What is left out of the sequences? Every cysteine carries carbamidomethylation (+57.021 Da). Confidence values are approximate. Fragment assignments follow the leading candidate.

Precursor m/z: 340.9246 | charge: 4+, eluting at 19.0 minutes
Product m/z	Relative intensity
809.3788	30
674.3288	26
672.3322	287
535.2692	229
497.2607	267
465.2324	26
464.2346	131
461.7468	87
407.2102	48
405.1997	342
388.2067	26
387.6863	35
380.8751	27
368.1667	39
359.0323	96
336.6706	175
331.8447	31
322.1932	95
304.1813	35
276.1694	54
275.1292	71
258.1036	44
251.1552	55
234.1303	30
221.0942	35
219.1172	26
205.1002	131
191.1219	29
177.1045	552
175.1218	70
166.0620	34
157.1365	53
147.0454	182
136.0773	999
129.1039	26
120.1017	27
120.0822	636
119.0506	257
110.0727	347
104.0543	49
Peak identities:
- y1, 175.1218
- y2, 276.1694
- y3, 407.2102
- y4, 464.2346
- y5, 535.2692
- y6, 672.3322
- y6²⁺, 336.6706
- y7, 809.3788
- y7²⁺, 405.1997
- y8²⁺, 461.7468
- y9²⁺, 497.2607
- y9³⁺, 331.8447
- b2, 221.0942
- b3, 368.1667
- GF-CO internal, 177.1045
- FA-CO internal, 191.1219
- GF internal, 205.1002
- FA internal, 219.1172
- IH internal, 251.1552
- HH internal, 275.1292
- AIH internal, 322.1932
- immonium M, 104.0543
- immonium H, 110.0727
- immonium F, 120.0822
- immonium Y, 136.0773
Peptide call: YGFAIHHAGMTR [secure]
Error: +13.7 ppm
Share of listed intensity explained: 84%
Protein: U5 small nuclear ribonucleoprotein 200 kDa helicase (SNRNP200, O75643)
Residues: 780-791
Neutral mass: 1359.669 Da
Termini: one end was not made by the enzyme
Order not fixed by the main ion series: Y1-G2

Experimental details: Derived from Homo sapiens. Sample details: strain: HK-2; material: cells; treatment: sodium oxalate. Peptides were generated by digestion with trypsin. Fragmentation: HCD; instrument: Q Exactive.